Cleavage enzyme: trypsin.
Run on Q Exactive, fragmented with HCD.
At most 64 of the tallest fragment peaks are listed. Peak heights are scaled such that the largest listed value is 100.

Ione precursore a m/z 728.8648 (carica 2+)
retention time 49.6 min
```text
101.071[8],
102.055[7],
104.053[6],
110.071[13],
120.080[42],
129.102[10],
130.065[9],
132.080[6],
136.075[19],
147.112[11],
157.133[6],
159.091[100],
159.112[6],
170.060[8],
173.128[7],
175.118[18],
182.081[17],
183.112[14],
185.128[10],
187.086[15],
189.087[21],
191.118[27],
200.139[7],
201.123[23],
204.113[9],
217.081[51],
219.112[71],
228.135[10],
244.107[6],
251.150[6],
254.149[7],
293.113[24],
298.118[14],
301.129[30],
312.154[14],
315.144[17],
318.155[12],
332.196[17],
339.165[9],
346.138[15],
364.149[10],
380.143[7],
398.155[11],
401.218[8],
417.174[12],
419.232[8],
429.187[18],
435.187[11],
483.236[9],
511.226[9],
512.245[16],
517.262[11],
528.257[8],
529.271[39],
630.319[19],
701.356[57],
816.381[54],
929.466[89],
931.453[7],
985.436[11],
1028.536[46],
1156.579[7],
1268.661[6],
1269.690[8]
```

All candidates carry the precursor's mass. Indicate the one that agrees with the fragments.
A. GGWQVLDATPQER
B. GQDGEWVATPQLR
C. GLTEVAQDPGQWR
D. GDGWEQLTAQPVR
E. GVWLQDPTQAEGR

It's A: GGWQVLDATPQER. Count of matched b and y ions: 10 for A, 1 for B, 1 for C, 1 for D and 1 for E.

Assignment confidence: near certain
Peak assignments: Imm-W 159.09; y8 929.47; y6 701.36; y7 816.38; y9 1028.54; y4 529.27; b3 301.13; y5 630.32; y1 175.12; b4 429.19; int WQ 315.14; y4-NH3 512.25; int QV 228.14; b5-NH3 511.23; b5 528.26; Imm-Q 101.07; int QV-CO 200.14; Imm-E 102.06; int GW 244.11